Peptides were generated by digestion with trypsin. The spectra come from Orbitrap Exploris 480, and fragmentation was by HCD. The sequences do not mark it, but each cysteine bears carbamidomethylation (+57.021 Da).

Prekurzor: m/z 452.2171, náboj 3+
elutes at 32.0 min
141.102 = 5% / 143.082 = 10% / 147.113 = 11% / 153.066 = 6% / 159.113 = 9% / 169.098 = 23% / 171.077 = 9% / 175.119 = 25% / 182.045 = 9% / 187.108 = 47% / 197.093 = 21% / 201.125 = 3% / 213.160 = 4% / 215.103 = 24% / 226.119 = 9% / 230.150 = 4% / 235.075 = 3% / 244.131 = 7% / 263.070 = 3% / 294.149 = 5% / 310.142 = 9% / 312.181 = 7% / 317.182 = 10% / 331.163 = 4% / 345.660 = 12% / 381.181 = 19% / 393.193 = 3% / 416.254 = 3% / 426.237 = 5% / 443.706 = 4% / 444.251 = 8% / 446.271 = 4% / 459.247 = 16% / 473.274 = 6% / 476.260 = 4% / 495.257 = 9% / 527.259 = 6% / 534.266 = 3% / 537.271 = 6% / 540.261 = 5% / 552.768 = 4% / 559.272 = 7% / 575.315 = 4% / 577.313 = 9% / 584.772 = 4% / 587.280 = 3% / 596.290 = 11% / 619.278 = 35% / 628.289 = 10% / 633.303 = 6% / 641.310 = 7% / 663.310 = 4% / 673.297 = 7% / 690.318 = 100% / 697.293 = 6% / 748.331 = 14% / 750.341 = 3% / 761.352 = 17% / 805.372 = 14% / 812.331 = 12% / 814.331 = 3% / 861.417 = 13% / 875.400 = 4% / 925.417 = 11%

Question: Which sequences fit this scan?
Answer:
#1 VSDKLDCGVSM(+15.99)K (almost certain, 99%)

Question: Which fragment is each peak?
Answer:
147.113,y1
159.113,a2
169.098,b2-H2O
187.108,b2
226.119,int(GVS-H2O)
230.150,y2-CH4SO
244.131,int(GVS)
294.149,y2
317.182,y3-CH4SO
331.163,int(SDK)
381.181,y3
416.254,y4-CH4SO
473.274,y5-CH4SO
495.257,y9-CH4SO++
527.259,y9++
537.271,y5
584.772,y10++
596.290,y11-CH4SO++
619.278,y11-H2O++
628.289,y11++
633.303,y6-CH4SO
641.310,b6-NH3
748.331,y7-CH4SO
812.331,y7
861.417,y8-CH4SO
875.400,b8
925.417,y8

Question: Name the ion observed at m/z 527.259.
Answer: The peak at m/z 527.259 comes from y9++, that is, the last 9 residues (KLDCGVSMK), charge 2+.

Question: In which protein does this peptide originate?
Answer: Voltage-dependent anion-selective channel protein 3 (101739703, A0A8R2APP9), residues 281 to 292.

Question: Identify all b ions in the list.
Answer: b2 and b8.

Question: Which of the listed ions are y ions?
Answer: y1, y2, y3, y5, y7, y8, y9, y10 and y11.